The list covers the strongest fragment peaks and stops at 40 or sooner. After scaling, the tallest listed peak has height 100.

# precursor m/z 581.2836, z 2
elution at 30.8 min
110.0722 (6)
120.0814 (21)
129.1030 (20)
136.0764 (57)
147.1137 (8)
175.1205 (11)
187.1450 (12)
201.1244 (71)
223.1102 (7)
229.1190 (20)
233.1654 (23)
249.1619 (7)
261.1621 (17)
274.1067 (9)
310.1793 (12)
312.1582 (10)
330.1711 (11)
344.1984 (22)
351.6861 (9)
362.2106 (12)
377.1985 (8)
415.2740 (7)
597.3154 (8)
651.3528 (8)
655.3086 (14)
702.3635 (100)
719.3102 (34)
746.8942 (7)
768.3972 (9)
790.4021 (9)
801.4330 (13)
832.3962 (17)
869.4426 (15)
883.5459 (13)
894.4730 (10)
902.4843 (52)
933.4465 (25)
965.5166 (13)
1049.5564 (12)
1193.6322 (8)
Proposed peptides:
* DLTLFM[Oxidation]DYK 99%
Modifications: oxidation on M6
Chemical formula: C53H80N10O17S
Theoretical neutral mass: 1160.5424 Da
Explained intensity: 46%
Species: Acididesulfobacillus acetoxydans
Neutral mass: 1160.553 Da
Assignments:
120.0814 imm F
129.1030 y1-H2O
136.0764 imm Y
147.1137 y1
201.1244 a2
229.1190 b2
310.1793 y2
312.1582 b3-H2O
330.1711 b3
655.3086 y5-CH4SO
719.3102 y5
768.3972 y6-CH4SO
832.3962 y6
869.4426 y7-CH4SO
933.4465 y7
Likely also present: IFTVPLDMAR, charge 2, m/z 581.82; its peaks: y1 175.1205, b2 261.1621, b3 362.2106, y3 377.1985, y6 702.3635, y7 801.4330, y8 902.4843, y9 1049.5564

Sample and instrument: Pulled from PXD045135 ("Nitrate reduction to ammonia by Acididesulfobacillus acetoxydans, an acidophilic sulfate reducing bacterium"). Species sampled: Acididesulfobacillus acetoxydans. Conditions of this sample: strain: DSM 29876; material: cells; medium: anoxic basal medium with glycerol and yeast extract; time: mid-exponential phase; treatment: nitrate as electron acceptor (20 mM nitrate). Enzyme used for proteolysis: trypsin. Acquisition: HCD on Orbitrap Exploris 480.